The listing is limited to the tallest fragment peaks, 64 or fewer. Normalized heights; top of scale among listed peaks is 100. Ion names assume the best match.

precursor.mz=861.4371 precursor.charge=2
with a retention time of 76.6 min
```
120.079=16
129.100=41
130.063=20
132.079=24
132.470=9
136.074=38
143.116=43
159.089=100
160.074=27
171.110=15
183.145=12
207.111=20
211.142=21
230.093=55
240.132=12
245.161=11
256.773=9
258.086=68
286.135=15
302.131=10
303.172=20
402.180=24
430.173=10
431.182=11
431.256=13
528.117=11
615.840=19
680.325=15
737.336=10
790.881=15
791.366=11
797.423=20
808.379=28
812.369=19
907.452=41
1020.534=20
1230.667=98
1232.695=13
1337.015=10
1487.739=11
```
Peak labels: 303.172 is y3 +AGR | 680.325 is y6 +YVD | 808.379 is y7 +Q | 907.452 is y8 +V | 1020.534 is y9 +L | 1230.667 is y11 +PL | 615.840 is y11^2+ | 1487.739 is y13 +PC[Carbamidomethyl] | 791.366 is y7-17 | 207.111 is a2 | 286.135 is internal VDA | 136.074 is Y immonium
First choice: YAPC[Carbamidomethyl]PLLVQYVDAGR [very strong, 99%]
PTMs: carbamidomethylation on C4
Formula: C78H120N20O22S
Bond coverage: 7 of 14
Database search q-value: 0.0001
Stretches of unproven order: Y1-A2, P3-C4, P5-L6, Y10-D12, A13-R15

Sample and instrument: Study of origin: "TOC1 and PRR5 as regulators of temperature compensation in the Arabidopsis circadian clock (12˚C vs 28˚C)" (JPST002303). Derived from Arabidopsis thaliana. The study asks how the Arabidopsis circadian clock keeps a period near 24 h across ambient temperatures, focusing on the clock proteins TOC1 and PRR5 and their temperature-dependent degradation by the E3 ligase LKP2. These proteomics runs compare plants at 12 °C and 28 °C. Protease for the digest: trypsin. Acquired on Orbitrap Exploris 480 with HCD.